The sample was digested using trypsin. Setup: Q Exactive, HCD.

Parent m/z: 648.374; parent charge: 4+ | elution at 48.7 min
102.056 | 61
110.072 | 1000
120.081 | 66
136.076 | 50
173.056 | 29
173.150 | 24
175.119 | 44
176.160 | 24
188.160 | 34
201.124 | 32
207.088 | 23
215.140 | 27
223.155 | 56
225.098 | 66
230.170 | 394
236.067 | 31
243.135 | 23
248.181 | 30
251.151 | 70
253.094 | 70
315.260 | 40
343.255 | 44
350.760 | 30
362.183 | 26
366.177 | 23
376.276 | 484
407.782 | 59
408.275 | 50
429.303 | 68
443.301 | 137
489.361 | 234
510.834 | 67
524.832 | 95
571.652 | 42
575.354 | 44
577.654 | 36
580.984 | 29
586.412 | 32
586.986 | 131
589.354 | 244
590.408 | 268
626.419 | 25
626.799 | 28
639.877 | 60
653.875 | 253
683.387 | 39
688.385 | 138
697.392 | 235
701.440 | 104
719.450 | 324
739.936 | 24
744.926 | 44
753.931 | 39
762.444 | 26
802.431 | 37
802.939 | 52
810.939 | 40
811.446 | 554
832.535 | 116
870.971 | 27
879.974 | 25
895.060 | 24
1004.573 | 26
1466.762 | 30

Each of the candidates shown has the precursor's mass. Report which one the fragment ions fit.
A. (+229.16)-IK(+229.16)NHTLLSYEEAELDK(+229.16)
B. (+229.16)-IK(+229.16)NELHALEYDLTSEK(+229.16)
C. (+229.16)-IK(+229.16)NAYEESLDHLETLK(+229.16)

Option: C; peptide: (+229.16)-IK(+229.16)NAYEESLDHLETLK(+229.16). In terms of matched b and y ions, the counts are 4 for A, 4 for B and 17 for C.

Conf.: 99%
Matched peaks: y1 at 376.276, y2 at 489.361, y3 at 590.408, y4 at 719.450, y5 at 832.535, b1 at 343.255, b2++ at 350.760, b3++ at 407.782, b4++ at 443.301, b5++ at 524.832, b6++ at 589.354, b7++ at 653.875, b8++ at 697.392, b9++ at 753.931, b10++ at 811.446, b11++ at 879.974, b11+++ at 586.986, y4-H2O at 701.440, b8-H2O++ at 688.385, b9-H2O++ at 744.926, b10-NH3++ at 802.939, b11-H2O++ at 870.971, a1 at 315.260, internal SL at 201.124, internal TL at 215.140, internal HL-CO at 223.155, internal DH-CO at 225.098, internal LE at 243.135, internal HL at 251.151, internal DH at 253.094, internal LDH at 366.177, imm. E at 102.056, imm. H at 110.072, imm. Y at 136.076, tag ion at 230.170